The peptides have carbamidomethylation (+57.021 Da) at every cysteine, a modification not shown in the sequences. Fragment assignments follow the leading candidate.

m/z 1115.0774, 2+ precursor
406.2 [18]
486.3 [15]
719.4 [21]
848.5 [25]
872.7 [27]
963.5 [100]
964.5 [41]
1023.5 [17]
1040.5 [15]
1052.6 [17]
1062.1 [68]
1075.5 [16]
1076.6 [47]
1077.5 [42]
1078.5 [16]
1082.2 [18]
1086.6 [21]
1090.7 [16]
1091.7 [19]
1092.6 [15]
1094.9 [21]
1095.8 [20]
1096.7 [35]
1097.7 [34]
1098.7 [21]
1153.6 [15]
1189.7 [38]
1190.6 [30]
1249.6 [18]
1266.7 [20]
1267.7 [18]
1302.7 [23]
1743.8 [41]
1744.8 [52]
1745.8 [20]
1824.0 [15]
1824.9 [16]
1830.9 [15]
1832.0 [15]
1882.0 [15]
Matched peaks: 406.2 [y3], 719.4 [y6], 848.5 [y7], 963.5 [y8], 1076.6 [y9], 1189.7 [y10], 1302.7 [y11], 1743.8 [y15], 872.7 [y15(2+)], 1830.9 [y16], 1086.6 [y19(2+)], 486.3 [b5], 1040.5 [b10], 1153.6 [b11], 1266.7 [b12], 1824.0 [b17], 1023.5 [b10-NH3], 1249.6 [b12-NH3], 964.5 [y8+i], 1190.6 [y10+i], 1267.7 [b12+i], 1744.8 [y15+i], 1824.9 [b17+i], 1832.0 [y16+i]
Possible identities: {"GLDLSPTNELLIDESLIGW[Oxidation]K": "75%"}

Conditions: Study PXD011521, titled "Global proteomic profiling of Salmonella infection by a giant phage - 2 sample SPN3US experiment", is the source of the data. Cleavage enzyme: trypsin. Recorded on LTQ Orbitrap Velos. MS2 resolution: low (0.5 m/z tolerance).